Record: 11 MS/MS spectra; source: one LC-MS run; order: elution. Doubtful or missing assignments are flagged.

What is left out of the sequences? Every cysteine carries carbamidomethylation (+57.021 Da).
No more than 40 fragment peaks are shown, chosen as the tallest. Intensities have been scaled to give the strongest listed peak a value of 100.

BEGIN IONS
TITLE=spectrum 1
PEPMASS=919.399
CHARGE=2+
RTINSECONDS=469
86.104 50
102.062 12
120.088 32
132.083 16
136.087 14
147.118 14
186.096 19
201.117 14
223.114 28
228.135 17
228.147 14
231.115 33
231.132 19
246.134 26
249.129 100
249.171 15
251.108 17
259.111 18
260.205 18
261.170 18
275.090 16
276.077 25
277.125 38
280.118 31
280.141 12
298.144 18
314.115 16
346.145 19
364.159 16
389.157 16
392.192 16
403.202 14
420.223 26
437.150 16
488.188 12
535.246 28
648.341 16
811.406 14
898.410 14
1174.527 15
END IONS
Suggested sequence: EFINCFESYLDCIK
Certainty: 99%
Not ruled out: none close
Explained intensity: 40%
Annotated peaks:
147.118 y1
260.205 y2
420.223 y3
535.246 y4
648.341 y5
811.406 y6
898.410 y7
1174.527 y9
277.125 b2
403.202 y3-NH3
259.111 b2-H2O
249.129 a2
389.157 internal LDC
437.150 internal CFE

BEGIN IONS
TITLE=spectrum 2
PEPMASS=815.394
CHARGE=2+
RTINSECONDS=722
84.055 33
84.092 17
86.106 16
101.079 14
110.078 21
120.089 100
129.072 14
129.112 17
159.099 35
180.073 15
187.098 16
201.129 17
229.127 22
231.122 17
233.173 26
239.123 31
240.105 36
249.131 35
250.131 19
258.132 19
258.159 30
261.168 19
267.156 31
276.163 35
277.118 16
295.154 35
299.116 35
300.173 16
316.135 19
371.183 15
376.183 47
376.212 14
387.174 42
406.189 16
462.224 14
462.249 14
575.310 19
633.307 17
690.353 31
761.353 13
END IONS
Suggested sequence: FEQQFFIDLWEK
Certainty: 90%
Not ruled out: none close
Explained intensity: 19%
Annotated peaks:
276.163 y2
462.224 y3
575.310 y4
690.353 y5
277.118 b2
387.174 b3-H2O
249.131 a2

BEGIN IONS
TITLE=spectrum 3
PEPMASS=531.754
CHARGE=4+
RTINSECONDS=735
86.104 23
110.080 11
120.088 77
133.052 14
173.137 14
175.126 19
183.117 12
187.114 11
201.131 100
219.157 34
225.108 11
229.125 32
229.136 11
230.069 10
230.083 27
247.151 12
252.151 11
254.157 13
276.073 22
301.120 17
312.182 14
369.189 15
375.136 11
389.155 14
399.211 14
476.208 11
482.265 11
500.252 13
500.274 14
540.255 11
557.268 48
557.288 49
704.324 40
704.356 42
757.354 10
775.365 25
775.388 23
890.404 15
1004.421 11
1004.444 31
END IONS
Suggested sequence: DLASLCDVFVNDAFGTSHR
Certainty: 99%
Not ruled out: none close
Explained intensity: 51%
Annotated peaks:
175.126 y1
312.182 y2
399.211 y3
500.252 y4
557.288 y5
704.356 y6
775.388 y7
890.404 y8
1004.444 y9
229.125 b2
500.274 b5
540.255 y5-NH3
757.354 y7-H2O
369.189 b4-H2O
482.265 b5-H2O
201.131 a2
301.120 internal NDA
375.136 internal CDV
389.155 internal LCD

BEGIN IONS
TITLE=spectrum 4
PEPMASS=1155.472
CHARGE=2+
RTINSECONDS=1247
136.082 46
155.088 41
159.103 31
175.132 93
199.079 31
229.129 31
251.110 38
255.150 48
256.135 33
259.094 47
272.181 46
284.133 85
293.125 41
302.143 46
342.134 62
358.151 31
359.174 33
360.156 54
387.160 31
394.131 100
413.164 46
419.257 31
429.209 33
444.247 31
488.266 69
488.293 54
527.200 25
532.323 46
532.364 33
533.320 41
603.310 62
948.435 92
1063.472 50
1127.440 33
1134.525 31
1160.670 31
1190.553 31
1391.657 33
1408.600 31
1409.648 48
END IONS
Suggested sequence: ATEEIYEEFADM(ox)FDDLAER
Certainty: 60%
Not ruled out: none close
Annotated peaks:
488.293 y4
603.310 y5
1127.440 y9
302.143 b3
948.435 y8-CH4SO
1063.472 y9-CH4SO
284.133 b3-H2O
413.164 b4-H2O

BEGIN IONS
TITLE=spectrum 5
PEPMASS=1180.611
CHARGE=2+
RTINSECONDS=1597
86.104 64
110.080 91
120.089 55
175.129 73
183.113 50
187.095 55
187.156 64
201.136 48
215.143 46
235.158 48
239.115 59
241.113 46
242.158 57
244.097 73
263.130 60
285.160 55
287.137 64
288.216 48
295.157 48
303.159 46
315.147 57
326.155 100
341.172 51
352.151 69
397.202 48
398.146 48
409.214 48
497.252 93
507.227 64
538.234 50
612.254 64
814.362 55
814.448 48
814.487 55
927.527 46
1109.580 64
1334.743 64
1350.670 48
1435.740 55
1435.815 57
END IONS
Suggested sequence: TNATHSNAQTFFILGINEILR
Certainty: 90%
Not ruled out: none close
Explained intensity: 18%
Annotated peaks:
814.487 y7
927.527 y8
1334.743 y11
1435.815 y12
287.137 b3
612.254 b6
507.227 b5-H2O

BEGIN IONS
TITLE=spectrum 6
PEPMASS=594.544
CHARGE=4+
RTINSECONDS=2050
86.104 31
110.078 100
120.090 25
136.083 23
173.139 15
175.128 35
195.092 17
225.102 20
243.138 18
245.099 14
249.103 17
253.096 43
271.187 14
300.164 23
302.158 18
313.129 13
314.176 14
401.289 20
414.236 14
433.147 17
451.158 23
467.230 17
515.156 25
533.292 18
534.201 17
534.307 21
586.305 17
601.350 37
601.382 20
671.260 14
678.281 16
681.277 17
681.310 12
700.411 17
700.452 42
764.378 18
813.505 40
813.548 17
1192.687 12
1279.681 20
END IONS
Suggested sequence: DHM(ox)DM(ox)PSLHSLEHLVAEIIR
Certainty: 90%
Not ruled out: none close
Explained intensity: 34%
Annotated peaks:
401.289 y3
601.382 y5
700.452 y6
813.505 y7
1192.687 y10
253.096 b2
515.156 b4
271.187 y2-NH3
700.411 y12-NH3²⁺
451.158 b4-CH4SO
225.102 a2
314.176 internal AEI
467.230 internal HSLE

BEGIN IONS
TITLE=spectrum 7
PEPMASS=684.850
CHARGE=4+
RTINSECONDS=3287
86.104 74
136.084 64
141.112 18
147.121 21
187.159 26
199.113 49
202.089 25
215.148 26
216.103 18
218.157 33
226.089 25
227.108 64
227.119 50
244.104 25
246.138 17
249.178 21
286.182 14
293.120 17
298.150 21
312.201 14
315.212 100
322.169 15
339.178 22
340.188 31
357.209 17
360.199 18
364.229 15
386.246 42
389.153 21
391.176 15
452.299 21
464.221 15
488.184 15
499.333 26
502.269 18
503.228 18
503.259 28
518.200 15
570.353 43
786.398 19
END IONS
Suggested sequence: ENIDCIEYSNVPEIYITLALAPAK
Certainty: 60%
Not ruled out: none close
Annotated peaks:
218.157 y2
315.212 y3
386.246 y4
499.333 y5
570.353 y6
244.104 b2
226.089 b2-H2O
339.178 b3-H2O
216.103 a2
286.182 internal TLA
340.188 internal PEI
389.153 internal IDC
464.221 internal YSNV
503.259 internal PEIY
518.200 internal DCIE

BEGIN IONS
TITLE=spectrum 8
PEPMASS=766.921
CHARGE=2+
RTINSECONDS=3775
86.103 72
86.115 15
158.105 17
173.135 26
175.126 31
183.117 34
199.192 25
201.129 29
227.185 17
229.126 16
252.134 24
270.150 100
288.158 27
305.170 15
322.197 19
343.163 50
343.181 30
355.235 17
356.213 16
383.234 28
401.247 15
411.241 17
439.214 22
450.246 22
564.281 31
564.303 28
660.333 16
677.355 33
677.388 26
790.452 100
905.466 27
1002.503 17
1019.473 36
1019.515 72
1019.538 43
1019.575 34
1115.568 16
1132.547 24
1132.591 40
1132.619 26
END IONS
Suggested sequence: LSSLLNDLINQFR
Certainty: 99%
Not ruled out: none close
Explained intensity: 56%
Annotated peaks:
175.126 y1
322.197 y2
450.246 y3
564.281 y4
677.388 y5
790.452 y6
905.466 y7
1019.538 y8
1132.619 y9
201.129 b2
288.158 b3
401.247 b4
305.170 y2-NH3
660.333 y5-NH3
1002.503 y8-NH3
1115.568 y9-NH3
183.117 b2-H2O
270.150 b3-H2O
383.234 b4-H2O
173.135 a2
343.163 internal LND

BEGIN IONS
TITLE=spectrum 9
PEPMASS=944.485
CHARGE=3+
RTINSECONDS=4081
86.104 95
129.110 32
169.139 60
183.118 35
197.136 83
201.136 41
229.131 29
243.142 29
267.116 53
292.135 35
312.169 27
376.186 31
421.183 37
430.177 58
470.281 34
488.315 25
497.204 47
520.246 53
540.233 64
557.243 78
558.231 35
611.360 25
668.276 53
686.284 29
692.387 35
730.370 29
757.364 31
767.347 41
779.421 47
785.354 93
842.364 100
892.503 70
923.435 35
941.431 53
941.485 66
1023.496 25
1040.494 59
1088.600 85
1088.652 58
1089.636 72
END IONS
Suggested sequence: EHYQQVGVVITDLEMPVISGFEVLK as its M+1 isotope
Certainty: 70%
Not ruled out: EHYQQVGVVITDLEMPNVSGFEVLK, probability 20%
Different peptides fit this precursor.
Annotated peaks (top candidate):
488.315 y4
692.387 y6
779.421 y7
892.503 y8
1088.652 y10
267.116 b2
430.177 b3
558.231 b4
686.284 b5
785.354 b6
842.364 b7
941.431 b8
1040.494 b9
470.281 y4-H2O
540.233 b4-H2O
668.276 b5-H2O
767.347 b6-H2O
923.435 b8-H2O
1023.496 b9-NH3
757.364 a6
376.186 internal FEV
557.243 internal HYQQ

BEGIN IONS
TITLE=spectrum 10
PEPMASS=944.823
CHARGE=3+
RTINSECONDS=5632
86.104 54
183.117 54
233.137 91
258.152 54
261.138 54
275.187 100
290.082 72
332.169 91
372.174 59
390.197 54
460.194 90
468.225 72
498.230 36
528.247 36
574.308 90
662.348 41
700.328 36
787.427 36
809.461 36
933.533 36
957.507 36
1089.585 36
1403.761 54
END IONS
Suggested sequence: GICEILGLEPYALANEGVFVLALDQK
Certainty: 30%
Not ruled out: GICEILGLEPYALANEGVFVLAIDQK, probability 30%
I/L variants: identical fragment masses.
Annotated peaks (top candidate):
390.197 y3
574.308 y5
933.533 y8
1403.761 y13
460.194 b4
258.152 y2-NH3
372.174 y3-H2O

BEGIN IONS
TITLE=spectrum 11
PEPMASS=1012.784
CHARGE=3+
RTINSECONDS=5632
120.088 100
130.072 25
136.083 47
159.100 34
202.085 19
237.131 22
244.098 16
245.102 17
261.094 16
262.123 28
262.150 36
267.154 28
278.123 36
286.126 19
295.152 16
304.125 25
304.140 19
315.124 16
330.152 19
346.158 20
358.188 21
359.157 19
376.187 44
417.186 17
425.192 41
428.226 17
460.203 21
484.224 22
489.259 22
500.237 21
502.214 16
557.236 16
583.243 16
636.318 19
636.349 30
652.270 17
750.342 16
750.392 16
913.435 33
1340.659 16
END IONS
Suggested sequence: SSFFNSASDVWTYGFGADALYNFINDK
Certainty: 90%
Not ruled out: none close
Explained intensity: 38%
Annotated peaks:
262.150 y2
376.187 y3
489.259 y4
636.349 y5
750.392 y6
913.435 y7
1340.659 y12
583.243 b5
358.188 y3-H2O
359.157 y3-NH3
304.125 b3-H2O
652.270 b6-H2O
244.098 internal GAD
262.123 internal GFG
425.192 internal YNF

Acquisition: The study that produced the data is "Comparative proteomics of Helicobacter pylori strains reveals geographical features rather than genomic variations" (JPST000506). Sample conditions: organism: Helicobacter pylori. The digestion used trypsin.